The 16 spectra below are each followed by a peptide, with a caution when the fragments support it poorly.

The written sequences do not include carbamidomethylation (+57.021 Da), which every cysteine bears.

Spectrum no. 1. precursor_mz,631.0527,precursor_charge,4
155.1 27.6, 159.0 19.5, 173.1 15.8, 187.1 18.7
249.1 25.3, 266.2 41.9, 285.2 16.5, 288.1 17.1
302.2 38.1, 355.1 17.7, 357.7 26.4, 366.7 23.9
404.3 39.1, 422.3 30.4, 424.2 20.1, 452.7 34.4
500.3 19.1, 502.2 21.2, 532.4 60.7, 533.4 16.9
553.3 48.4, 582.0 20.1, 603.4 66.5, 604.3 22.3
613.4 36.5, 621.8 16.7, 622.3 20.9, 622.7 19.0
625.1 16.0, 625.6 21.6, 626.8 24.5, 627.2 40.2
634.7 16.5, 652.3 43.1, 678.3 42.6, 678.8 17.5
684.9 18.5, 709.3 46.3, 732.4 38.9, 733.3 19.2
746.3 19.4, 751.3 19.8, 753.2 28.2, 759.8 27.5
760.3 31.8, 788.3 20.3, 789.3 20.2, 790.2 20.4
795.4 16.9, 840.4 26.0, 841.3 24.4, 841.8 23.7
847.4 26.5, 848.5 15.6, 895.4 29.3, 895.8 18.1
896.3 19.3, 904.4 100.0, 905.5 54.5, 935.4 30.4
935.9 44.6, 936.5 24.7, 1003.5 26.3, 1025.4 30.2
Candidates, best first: {"HQGVMVGMGQKDSYVGDEAQSK[Methyl]R": "65%", "HQGVMVGMGQKDSYVGDEAQSKR[Methyl]": "25%"}
Marked peaks (top candidate):
249.1	b2-NH3
266.2	b2
302.2	y5²⁺
355.1	b7²⁺
366.7	y6²⁺
404.3	y3
422.3	b4
452.7	b13³⁺ or y8²⁺
502.2	y9²⁺
532.4	y4
533.4	y4 isotope
553.3	b5
603.4	y5
604.3	y5 isotope
652.3	b6
678.3	b13²⁺
684.9	y12²⁺
709.3	b7
732.4	y6
733.3	y6 isotope
760.3	b14²⁺
840.4	b8
847.4	y7
848.5	y7 isotope
895.4	b17²⁺
904.4	y8
905.5	y8 isotope
935.4	y17²⁺
1003.5	y9
1025.4	b10

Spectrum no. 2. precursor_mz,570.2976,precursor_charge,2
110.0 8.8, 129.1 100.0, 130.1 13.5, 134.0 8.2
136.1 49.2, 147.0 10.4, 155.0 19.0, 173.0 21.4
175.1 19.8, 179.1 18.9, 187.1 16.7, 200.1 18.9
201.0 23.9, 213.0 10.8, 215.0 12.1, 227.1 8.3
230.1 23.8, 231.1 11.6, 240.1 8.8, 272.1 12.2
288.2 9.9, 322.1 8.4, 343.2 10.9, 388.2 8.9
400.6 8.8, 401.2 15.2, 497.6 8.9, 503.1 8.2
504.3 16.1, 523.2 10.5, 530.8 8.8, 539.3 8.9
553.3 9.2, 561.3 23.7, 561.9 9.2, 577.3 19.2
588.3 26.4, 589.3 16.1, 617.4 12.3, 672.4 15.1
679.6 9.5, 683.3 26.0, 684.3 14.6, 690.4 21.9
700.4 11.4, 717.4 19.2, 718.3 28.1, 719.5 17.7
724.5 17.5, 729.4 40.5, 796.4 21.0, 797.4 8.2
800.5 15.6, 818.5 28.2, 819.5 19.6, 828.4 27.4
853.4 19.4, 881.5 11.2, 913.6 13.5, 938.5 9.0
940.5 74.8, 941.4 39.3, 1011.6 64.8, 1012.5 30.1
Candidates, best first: unknown

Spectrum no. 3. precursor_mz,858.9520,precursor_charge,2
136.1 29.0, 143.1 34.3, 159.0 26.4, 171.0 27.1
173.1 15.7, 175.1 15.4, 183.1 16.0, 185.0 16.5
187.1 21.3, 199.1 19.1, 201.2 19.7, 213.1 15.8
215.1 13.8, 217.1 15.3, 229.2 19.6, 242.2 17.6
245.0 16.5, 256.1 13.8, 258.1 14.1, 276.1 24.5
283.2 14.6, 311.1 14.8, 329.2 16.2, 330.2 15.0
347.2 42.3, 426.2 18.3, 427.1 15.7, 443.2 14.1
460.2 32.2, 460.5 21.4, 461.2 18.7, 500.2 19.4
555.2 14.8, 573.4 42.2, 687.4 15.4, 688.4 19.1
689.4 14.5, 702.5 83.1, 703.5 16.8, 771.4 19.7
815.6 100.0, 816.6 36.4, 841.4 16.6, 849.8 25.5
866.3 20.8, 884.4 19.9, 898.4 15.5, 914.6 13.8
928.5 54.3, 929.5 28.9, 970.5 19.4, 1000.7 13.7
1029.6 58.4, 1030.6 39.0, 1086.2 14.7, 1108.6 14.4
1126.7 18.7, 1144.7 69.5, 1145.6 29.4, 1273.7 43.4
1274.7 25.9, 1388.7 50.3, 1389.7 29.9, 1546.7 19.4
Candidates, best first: {"GLGTDEDTLIEILASR[Methyl]": "65%", "another sequence or form": "35%"}
Marked peaks:
143.1	a2
171.0	b2
258.1	y2-H2O
276.1	y2
311.1	b4-H2O
329.2	b4
347.2	y3
426.2	b5-H2O
443.2	y4-NH3
460.2	y4
555.2	b6-H2O
573.4	y5
688.4	b7
702.5	y6
703.5	y6 isotope
771.4	b8-H2O
815.6	y7
816.6	y7 isotope
849.8	p-H2O²⁺
884.4	b9-H2O
928.5	y8
929.5	y8 isotope
1029.6	y9
1030.6	y9 isotope
1126.7	y10-H2O or b11-H2O
1144.7	y10
1145.6	y10 isotope
1273.7	y11
1274.7	y11 isotope
1388.7	y12
1389.7	y12 isotope
1546.7	y14

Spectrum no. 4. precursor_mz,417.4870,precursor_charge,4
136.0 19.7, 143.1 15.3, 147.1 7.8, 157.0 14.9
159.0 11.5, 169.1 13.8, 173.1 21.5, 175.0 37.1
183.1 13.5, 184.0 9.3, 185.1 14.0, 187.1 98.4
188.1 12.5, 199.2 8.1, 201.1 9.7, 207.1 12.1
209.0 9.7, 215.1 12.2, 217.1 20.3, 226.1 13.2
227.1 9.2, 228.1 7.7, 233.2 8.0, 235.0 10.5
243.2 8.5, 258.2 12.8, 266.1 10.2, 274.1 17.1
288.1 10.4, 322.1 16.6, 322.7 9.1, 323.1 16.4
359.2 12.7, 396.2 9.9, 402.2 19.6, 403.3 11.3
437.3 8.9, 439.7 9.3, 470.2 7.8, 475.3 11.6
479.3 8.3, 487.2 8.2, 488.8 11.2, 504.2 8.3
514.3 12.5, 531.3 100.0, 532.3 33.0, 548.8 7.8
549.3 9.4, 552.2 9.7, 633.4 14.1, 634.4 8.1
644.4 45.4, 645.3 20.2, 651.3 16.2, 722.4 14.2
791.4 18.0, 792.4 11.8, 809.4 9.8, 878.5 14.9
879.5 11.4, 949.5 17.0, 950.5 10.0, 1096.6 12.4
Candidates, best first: no confident match

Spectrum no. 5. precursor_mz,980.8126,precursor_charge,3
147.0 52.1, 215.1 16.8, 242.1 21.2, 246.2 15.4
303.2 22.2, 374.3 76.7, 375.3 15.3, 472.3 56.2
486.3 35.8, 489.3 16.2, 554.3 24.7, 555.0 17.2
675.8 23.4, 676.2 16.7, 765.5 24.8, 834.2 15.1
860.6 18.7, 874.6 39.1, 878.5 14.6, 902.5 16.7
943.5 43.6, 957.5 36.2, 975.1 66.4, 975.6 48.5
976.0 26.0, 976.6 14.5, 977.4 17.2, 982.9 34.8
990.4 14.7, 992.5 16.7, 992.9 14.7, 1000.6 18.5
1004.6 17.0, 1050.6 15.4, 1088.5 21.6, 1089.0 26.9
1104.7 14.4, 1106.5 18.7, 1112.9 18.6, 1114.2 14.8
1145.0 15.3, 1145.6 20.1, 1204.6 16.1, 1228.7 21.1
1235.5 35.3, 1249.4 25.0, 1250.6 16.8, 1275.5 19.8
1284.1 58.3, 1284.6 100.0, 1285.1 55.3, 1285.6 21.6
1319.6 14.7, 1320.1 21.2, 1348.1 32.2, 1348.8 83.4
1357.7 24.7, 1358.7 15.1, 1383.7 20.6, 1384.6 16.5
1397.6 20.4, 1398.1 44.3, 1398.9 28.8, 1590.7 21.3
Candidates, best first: no confident match

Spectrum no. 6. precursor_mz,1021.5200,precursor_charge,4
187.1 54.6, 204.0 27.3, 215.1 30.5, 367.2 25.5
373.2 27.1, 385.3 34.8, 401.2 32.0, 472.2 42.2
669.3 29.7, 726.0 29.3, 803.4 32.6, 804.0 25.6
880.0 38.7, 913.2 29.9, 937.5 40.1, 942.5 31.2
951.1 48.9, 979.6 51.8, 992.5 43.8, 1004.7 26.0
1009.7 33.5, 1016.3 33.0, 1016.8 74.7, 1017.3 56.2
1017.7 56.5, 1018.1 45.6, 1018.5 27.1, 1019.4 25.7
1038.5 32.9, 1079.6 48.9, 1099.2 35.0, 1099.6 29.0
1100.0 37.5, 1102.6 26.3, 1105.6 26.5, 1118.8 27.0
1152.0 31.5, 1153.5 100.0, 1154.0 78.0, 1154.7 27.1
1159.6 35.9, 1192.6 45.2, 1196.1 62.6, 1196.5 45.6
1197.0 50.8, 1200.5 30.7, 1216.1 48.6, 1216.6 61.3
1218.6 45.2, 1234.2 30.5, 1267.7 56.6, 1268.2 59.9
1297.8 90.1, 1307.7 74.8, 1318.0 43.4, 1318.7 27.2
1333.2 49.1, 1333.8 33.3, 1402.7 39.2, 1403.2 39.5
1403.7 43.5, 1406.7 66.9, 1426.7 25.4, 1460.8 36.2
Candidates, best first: {"GILTLK[Methyl]YPIEHGIVTNWDDMEKIWHHTFYNELR": "20%", "GILTLKYPIE[Methyl]HGIVTNWDDMEKIWHHTFYNELR": "15%", "another sequence or form": "65%"}
Marked peaks (top candidate):
367.2	b4-H2O
385.3	b4
669.3	b12²⁺
803.4	b7
942.5	y7
1017.3	p-H2O⁴⁺
1079.6	y8
1196.1	y28³⁺
1216.6	y9
1268.2	y19²⁺
1318.0	y20²⁺
1318.7	b12-H2O
1402.7	y10

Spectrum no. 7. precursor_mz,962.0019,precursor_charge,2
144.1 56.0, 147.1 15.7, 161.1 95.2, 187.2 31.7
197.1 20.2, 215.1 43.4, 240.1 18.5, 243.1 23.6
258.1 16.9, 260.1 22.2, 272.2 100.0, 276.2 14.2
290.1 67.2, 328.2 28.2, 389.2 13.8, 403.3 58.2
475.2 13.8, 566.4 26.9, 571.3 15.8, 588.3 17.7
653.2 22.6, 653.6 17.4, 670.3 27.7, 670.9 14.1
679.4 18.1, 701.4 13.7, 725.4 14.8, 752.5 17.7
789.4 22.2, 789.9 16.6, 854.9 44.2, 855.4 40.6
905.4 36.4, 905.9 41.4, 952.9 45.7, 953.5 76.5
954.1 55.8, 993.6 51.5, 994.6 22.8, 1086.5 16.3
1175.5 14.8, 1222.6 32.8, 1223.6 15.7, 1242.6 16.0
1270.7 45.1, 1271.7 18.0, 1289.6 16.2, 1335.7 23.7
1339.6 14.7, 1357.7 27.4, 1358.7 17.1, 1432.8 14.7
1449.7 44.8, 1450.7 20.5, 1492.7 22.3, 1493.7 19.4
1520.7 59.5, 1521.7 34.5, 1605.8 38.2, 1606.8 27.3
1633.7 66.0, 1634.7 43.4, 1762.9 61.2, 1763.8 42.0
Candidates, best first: {"ITMQNLNDRLASYLE[Methyl]K": "60%", "ITMQNLNDRLASYLEK[Methyl]": "30%"}
Organism: Homo sapiens
Marked peaks (top candidate):
147.1	y1
187.2	a2
197.1	b2-H2O
215.1	b2
272.2	y2-H2O
290.1	y2
328.2	b3-H2O
403.3	y3
566.4	y4
571.3	b5-NH3
588.3	b5
653.2	y5
679.4	b12²⁺
701.4	b6
725.4	y12²⁺
789.4	y13²⁺
854.9	y14²⁺
905.9	y15²⁺
953.5	p-H2O²⁺
993.6	y8
994.6	y8 isotope
1086.5	b9
1222.6	y10
1223.6	y10 isotope
1270.7	b11
1271.7	b11 isotope
1335.7	y11
1339.6	b12-H2O
1357.7	b12
1358.7	b12 isotope
1432.8	y12-NH3
1449.7	y12
1450.7	y12 isotope
1492.7	a13
1520.7	b13
1521.7	b13 isotope
1633.7	b14
1634.7	b14 isotope

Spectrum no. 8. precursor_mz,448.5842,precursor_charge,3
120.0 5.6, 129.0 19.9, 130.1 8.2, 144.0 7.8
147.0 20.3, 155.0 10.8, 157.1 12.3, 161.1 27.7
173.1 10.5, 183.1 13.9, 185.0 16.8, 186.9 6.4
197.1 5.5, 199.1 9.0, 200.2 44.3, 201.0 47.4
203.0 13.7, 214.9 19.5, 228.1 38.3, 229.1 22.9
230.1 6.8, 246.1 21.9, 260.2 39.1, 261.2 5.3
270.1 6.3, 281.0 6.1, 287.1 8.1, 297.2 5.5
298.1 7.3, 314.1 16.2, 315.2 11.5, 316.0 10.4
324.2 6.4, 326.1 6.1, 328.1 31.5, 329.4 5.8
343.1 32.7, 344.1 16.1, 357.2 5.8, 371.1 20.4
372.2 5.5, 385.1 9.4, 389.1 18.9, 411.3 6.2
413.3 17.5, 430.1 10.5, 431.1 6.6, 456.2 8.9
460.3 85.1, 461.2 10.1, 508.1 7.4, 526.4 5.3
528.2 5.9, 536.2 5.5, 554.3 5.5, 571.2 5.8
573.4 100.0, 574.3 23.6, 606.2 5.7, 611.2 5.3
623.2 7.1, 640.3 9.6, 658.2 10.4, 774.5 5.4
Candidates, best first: {"NLDLDSIIAE[Methyl]VK": "85%", "another sequence or form": "15%"}
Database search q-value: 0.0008
Marked peaks:
129.0	y1-H2O
147.0	y1
200.2	a2
228.1	b2
246.1	y2
287.1	y5²⁺
326.1	b3-NH3
343.1	b3
389.1	y3
456.2	b4
460.3	y4
461.2	y4 isotope
571.2	b5
573.4	y5
574.3	y5 isotope
640.3	b6-H2O
658.2	b6

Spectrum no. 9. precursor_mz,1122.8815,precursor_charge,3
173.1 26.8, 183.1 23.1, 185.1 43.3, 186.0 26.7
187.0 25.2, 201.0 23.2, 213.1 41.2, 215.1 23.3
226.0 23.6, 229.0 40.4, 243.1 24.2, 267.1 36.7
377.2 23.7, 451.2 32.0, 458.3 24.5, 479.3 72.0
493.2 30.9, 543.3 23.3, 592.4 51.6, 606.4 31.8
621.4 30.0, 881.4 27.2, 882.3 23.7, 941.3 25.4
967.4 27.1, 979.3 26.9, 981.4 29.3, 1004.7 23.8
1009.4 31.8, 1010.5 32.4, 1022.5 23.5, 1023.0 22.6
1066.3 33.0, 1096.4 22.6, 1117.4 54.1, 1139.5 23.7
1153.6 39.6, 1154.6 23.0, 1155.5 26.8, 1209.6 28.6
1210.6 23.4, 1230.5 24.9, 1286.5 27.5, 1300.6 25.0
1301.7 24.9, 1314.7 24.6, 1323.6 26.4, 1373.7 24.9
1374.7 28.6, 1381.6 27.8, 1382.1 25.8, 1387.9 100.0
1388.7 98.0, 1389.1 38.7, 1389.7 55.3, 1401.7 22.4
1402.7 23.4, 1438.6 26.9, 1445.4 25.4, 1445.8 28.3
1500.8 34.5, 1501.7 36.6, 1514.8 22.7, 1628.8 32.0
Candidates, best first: {"VIEHIME[Methyl]DLDTNADKQLSFE[Methyl]EFIMLMAR": "40%", "VIEHIMEDLD[Methyl]TNADKQLSFE[Methyl]EFIMLMAR": "15%", "VIEHIMED[Methyl]LDTNADKQLSFE[Methyl]EFIMLMAR": "15%", "VIE[Methyl]HIMEDLDTNADKQLSFE[Methyl]EFIMLMAR": "5%", "another sequence or form": "25%"}
Marked peaks (top candidate):
185.1	a2
213.1	b2
377.2	y3
451.2	a4
479.3	b4
592.4	b5
621.4	y5
881.4	y7
981.4	b8
1009.4	y25³⁺
1010.5	y8
1153.6	y9
1154.6	y9 isotope
1209.6	b10
1210.6	b10 isotope
1300.6	y10
1301.7	y10 isotope
1373.7	b23²⁺
1387.9	y11 or y23²⁺
1500.8	y12
1501.7	y12 isotope
1628.8	y13

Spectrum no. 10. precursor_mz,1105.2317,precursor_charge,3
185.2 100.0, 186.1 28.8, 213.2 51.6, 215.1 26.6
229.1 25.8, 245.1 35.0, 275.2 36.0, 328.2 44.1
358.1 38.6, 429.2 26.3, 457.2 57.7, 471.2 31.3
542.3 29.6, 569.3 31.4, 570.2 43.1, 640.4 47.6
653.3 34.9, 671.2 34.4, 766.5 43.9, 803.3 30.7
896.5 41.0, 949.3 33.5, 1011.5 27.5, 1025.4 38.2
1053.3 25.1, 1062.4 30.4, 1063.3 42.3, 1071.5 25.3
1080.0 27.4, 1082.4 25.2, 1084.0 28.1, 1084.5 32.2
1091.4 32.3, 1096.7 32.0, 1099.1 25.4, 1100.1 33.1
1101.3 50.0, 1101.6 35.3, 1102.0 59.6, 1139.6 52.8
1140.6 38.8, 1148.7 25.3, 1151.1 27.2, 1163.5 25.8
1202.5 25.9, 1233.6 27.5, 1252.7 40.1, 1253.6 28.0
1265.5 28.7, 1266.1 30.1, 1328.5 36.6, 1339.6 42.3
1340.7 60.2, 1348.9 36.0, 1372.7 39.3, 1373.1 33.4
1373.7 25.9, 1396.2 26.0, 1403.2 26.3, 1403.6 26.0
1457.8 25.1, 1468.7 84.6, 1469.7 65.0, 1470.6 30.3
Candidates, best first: {"VLDELTLSKTDLEM[Oxidation]QIESLNEE[Methyl]LAYMKK": "75%", "VLDELTLSKTDLEM[Oxidation]QIESLNE[Methyl]ELAYMKK": "10%", "another sequence or form": "15%"}
Organism: Homo sapiens
Marked peaks (top candidate):
185.2	a2
213.2	b2
229.1	b4²⁺
275.2	y2
328.2	b3
429.2	a4
457.2	b4
569.3	y4
570.2	b5
640.4	y5
671.2	b6
803.3	b14²⁺
896.5	y7
1025.4	y8
1139.6	y9
1140.6	y9 isotope
1252.7	y10
1253.6	y10 isotope
1265.5	y21²⁺
1339.6	y11
1372.7	y23²⁺
1457.8	b13
1468.7	y12
1469.7	y12 isotope

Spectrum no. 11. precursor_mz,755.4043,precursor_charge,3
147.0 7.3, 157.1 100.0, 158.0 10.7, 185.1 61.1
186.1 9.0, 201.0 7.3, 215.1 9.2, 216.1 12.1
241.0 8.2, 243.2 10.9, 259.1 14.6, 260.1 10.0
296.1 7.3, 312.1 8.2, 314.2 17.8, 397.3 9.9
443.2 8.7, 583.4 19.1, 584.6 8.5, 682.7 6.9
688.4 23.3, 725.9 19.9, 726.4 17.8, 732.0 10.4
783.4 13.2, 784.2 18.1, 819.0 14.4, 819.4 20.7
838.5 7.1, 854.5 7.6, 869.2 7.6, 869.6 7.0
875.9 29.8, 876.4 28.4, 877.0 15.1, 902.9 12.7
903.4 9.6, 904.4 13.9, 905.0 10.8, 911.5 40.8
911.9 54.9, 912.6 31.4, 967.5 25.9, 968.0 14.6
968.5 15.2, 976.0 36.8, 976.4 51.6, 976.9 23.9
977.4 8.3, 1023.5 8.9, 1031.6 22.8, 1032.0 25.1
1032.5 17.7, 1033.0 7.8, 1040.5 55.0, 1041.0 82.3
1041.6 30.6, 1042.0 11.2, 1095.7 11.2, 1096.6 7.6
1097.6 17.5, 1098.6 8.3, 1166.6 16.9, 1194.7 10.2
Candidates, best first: {"ALEEANADLE[Methyl]VKIRDWHLK": "85%", "another sequence or form": "15%"}
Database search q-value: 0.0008; Organism: Homo sapiens
Marked peaks:
147.0	y1
157.1	a2
185.1	b2
243.2	y2-NH3
296.1	b3-H2O
314.2	b3
397.3	y3
443.2	b4
583.4	y4
584.6	y4 isotope
725.9	y11²⁺
732.0	y18³⁺
783.4	y12²⁺
784.2	b14²⁺
819.4	y13²⁺
854.5	y6
875.9	y14²⁺
911.9	y15²⁺
967.5	y7
976.4	y16²⁺
1041.0	y17²⁺
1095.7	y8
1096.6	y8 isotope
1097.6	y18²⁺
1194.7	y9

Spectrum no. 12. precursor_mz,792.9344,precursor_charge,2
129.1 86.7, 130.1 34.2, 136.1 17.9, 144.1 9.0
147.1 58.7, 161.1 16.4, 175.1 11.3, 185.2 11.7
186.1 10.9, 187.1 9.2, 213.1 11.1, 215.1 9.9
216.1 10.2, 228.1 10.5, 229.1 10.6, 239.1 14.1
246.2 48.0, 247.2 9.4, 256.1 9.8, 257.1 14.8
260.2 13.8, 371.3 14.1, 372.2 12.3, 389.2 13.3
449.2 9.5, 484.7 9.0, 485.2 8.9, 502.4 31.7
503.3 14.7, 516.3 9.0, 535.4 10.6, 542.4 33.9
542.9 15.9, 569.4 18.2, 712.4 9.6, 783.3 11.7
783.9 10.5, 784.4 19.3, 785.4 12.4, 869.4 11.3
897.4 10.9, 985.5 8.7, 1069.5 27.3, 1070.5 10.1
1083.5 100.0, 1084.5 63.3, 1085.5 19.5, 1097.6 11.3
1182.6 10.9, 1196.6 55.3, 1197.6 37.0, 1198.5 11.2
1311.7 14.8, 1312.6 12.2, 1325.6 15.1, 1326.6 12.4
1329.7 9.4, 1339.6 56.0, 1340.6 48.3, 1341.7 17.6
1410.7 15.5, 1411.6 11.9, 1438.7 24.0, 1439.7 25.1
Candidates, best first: {"VRALEE[Methyl]ANADLE[Methyl]VK": "80%", "VRALE[Methyl]EANADLE[Methyl]VK": "5%"}
Marked peaks (top candidate):
129.1	y1-H2O
147.1	y1
228.1	a2 or y2-H2O
229.1	y2-NH3
239.1	b2-NH3
246.2	y2
256.1	b2
371.3	y3-H2O
389.2	y3
449.2	b8²⁺
485.2	y4-NH3
502.4	y4
542.4	b10²⁺
569.4	b5
712.4	b6
783.3	b7
783.9	p-H2O²⁺
897.4	b8
1083.5	b10
1084.5	b10 isotope
1196.6	b11
1197.6	b11 isotope
1311.7	y12-H2O or a12
1329.7	y12
1339.6	b12
1340.6	b12 isotope
1410.7	a13
1438.7	b13
1439.7	b13 isotope

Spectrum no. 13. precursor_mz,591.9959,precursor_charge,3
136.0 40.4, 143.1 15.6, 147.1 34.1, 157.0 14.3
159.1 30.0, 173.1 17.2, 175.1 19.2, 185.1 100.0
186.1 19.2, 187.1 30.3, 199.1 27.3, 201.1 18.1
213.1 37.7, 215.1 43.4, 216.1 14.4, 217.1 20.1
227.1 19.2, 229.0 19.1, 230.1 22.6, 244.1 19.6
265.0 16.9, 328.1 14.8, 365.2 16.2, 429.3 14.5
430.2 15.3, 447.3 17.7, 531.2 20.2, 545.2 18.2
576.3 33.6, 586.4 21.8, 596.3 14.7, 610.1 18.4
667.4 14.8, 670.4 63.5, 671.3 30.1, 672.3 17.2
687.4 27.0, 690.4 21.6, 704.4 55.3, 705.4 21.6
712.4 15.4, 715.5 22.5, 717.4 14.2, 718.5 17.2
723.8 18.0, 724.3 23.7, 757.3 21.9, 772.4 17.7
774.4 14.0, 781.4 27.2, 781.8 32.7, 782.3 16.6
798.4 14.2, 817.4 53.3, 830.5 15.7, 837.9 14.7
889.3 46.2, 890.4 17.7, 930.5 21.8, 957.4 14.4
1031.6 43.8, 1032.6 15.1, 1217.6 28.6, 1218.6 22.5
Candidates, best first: {"VLDTKWTLLQE[Methyl]QGTK": "30%", "VLDTKWTLLQEQGTK[Methyl]": "15%", "another sequence or form": "55%"}
Marked peaks (top candidate):
147.1	y1
159.1	imm W
185.1	a2
213.1	b2
215.1	b4²⁺
217.1	y4²⁺
328.1	b3
429.3	b4
576.3	y5
687.4	y6-NH3
704.4	y6
705.4	y6 isotope
723.8	y12²⁺
781.8	y13²⁺
817.4	y7
837.9	y14²⁺
930.5	y8
957.4	b8
1031.6	y9
1032.6	y9 isotope
1217.6	y10
1218.6	y10 isotope

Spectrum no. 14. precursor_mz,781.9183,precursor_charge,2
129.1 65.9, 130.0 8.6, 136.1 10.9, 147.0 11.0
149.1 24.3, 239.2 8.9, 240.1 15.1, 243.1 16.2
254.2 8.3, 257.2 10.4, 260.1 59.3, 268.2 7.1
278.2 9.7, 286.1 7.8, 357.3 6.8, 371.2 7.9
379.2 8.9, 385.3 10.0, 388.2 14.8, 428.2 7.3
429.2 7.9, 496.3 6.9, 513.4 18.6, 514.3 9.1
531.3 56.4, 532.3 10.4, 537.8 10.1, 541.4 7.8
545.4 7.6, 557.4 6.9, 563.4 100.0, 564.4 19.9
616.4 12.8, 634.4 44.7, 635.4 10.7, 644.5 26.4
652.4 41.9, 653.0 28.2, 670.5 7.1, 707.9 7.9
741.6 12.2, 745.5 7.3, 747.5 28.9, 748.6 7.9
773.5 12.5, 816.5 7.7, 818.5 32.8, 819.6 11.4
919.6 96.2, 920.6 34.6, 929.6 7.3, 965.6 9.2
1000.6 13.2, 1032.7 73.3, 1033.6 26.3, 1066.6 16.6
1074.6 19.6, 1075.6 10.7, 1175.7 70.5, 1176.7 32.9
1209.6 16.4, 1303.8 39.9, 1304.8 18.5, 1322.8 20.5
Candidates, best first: {"MQKE[Methyl]ITALAPSTMK": "90%"}
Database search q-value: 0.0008
Marked peaks:
129.1	y1-H2O
147.0	y1
243.1	b2-NH3
260.1	b2
278.2	y2
371.2	b3-NH3
379.2	y3
388.2	b3
513.4	b4-H2O
531.3	b4
532.3	b4 isotope
545.4	y5-H2O
563.4	y5
564.4	y5 isotope
616.4	a5 or y6-H2O
634.4	y6
635.4	y6 isotope
644.5	b5
652.4	y12²⁺
745.5	b6
747.5	y7
748.6	y7 isotope
816.5	b7
818.5	y8
819.6	y8 isotope
919.6	y9
920.6	y9 isotope
929.6	b8
1000.6	b9
1032.7	y10
1033.6	y10 isotope
1175.7	y11
1176.7	y11 isotope
1303.8	y12
1304.8	y12 isotope

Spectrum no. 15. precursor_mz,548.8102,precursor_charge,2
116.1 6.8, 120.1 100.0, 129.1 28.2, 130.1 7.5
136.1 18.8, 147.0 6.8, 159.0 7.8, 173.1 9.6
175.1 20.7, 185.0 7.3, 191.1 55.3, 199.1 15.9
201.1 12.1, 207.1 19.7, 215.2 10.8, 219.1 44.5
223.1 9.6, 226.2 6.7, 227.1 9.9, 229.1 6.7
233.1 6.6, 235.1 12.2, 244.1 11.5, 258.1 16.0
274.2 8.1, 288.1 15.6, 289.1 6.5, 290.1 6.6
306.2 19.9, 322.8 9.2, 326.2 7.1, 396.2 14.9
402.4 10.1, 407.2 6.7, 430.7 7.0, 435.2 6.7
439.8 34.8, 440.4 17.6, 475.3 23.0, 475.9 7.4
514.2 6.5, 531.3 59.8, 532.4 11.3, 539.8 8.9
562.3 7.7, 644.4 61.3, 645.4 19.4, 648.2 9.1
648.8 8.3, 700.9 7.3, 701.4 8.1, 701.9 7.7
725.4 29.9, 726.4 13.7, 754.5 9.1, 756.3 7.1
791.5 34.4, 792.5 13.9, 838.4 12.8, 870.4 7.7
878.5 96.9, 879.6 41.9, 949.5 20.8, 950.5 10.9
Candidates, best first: no peptide assigned

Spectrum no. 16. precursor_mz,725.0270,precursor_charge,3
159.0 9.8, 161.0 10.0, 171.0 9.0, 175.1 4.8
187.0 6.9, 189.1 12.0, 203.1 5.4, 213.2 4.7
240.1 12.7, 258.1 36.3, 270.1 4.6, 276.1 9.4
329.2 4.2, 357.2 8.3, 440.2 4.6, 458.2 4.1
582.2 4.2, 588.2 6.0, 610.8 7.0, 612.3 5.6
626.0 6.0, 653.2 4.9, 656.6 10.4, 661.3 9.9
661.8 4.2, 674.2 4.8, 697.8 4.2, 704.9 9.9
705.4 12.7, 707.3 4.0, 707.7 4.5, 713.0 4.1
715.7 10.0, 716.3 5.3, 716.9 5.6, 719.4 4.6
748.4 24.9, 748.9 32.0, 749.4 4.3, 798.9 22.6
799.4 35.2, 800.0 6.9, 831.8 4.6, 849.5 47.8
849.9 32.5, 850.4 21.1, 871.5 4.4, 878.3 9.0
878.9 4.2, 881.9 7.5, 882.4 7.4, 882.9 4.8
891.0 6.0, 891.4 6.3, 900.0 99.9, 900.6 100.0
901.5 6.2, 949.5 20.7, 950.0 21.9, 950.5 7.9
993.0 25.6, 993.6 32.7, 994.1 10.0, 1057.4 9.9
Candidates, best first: {"STSVTTTSSASVTTTSNASGR[Methyl]R": "90%"}
Organism: Homo sapiens
Marked peaks:
161.0	a2
171.0	b2-H2O
175.1	y1
189.1	b2
258.1	b3-H2O
276.1	b3
357.2	b4-H2O
458.2	b5-H2O
582.2	y11²⁺
626.0	y12²⁺
661.3	y13²⁺
704.9	y14²⁺
748.4	y15²⁺
799.4	y16²⁺
849.5	y17²⁺
900.0	y18²⁺
949.5	y19²⁺
993.0	y20²⁺

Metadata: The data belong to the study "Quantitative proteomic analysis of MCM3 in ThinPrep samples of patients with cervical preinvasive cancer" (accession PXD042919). Sample: Homo sapiens. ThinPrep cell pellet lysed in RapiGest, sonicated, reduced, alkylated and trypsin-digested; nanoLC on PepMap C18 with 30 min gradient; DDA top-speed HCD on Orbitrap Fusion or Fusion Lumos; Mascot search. The protein sample was treated with trypsin for digestion. Fragment masses are of low resolution, good to about 0.5 m/z.